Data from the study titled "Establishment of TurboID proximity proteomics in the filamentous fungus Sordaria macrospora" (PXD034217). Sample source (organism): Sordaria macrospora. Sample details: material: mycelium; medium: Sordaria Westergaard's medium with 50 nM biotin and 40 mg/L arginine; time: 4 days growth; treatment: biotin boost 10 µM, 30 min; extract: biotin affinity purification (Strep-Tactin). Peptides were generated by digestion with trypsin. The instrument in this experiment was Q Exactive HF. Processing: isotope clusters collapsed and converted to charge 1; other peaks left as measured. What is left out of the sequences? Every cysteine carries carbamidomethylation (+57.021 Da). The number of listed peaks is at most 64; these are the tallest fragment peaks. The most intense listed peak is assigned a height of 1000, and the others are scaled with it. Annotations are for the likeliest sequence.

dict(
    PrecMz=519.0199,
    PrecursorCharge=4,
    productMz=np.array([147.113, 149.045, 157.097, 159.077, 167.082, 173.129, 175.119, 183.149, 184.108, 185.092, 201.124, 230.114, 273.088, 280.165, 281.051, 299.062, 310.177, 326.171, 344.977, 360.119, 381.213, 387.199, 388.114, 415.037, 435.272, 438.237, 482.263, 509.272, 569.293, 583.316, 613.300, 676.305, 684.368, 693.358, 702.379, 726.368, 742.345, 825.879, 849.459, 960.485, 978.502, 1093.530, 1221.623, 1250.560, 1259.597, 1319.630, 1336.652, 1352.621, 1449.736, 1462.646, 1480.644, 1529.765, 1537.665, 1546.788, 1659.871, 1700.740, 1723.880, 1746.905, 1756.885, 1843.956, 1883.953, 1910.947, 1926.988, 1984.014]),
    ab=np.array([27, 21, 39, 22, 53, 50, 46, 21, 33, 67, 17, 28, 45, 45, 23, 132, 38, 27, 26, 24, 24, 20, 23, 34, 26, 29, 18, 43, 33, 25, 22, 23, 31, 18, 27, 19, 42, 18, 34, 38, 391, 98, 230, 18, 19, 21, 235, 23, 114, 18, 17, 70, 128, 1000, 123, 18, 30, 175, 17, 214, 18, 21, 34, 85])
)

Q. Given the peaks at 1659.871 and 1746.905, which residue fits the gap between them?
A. It works out to 87.034, which fits serine (S) (residue mass 87.032).

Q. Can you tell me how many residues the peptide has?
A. 18 residues in total.

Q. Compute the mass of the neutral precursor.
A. Neutral mass = 4 × (m/z − 1.00728) = 2072.050 Da.

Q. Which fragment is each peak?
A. 175.119 (y1); 435.272 (y3); 693.358 (y5); 849.459 (y6); 978.502 (y7); 1093.530 (y8); 1221.623 (y9); 1336.652 (y10); 1449.736 (y11); 1546.788 (y12); 1659.871 (y13); 1746.905 (y14); 1843.956 (y15); 230.114 (b3); 960.485 (y7-18); 1319.630 (y10-17); 1529.765 (y12-17); 1926.988 (y16-18); 1984.014 (y17-18); 509.272 (b6-18); 482.263 (b10-17^2); 157.097 (PS-28 internal); 159.077 (GT internal); 167.082 (PS-18 internal); 173.129 (SL-28 internal); 185.092 (PS internal); 201.124 (SL internal); 326.171 (PLD internal); 569.293 (PLDKD internal)

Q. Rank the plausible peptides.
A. {"AGTPSLPLDKDEREEFLR": "very high, 99%"}

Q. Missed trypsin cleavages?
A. After K10 and R13; 2 in total.

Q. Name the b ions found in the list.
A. b3.

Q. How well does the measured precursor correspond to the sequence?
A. A theoretical m/z of 519.0207 puts the error at -1.6 ppm.

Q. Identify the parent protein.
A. Kinesin-like protein (SMACR_04781, A0A8S9A8R2), residues 422 to 439.